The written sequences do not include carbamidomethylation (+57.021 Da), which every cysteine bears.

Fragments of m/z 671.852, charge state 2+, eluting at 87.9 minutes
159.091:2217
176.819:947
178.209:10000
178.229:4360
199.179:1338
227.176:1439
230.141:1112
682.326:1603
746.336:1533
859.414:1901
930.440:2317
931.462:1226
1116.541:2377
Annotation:
* 746.336 = y5
* 859.414 = y6
* 930.440 = y7
* 1116.541 = y8
* 227.176 = b2
* 199.179 = a2
* 159.091 = W immonium
First choice: ILWALYFNM(+15.99)R
Estimated confidence: weak
Runners-up: LLWALYFNM(+15.99)R [weak]
Measured neutral mass: 1341.689 Da

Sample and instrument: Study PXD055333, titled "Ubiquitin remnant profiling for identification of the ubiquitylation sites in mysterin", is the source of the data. Material from Homo sapiens was analysed. Sample conditions: strain: HEK293T; material: cells; extract: K-ε-GG ubiquitin remnant peptide enrichment. The protein sample was treated with trypsin for digestion. Precursors were fragmented using HCD; instrument: Orbitrap Fusion Lumos.